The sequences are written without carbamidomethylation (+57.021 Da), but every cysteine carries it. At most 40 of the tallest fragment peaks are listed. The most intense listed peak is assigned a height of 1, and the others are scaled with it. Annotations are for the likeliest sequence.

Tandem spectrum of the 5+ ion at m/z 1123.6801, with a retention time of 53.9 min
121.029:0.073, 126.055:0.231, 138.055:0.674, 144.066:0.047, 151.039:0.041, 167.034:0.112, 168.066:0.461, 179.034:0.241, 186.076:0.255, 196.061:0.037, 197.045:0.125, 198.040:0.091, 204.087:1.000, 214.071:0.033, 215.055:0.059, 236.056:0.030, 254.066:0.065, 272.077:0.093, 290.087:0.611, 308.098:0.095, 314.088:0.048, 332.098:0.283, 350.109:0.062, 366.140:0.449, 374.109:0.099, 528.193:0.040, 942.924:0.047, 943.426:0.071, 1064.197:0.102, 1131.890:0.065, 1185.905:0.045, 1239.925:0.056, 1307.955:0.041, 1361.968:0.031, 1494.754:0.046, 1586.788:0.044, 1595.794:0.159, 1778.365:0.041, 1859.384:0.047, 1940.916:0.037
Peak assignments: no ion series assigned
Top candidate: no peptide assigned
Observed mass: 5613.364 Da

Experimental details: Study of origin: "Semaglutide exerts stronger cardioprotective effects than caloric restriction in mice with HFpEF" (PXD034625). In terms of species, the sample is from Mus musculus. The sample: material: blood plasma. The enzyme used for digestion was trypsin. Precursor fragmentation: HCD.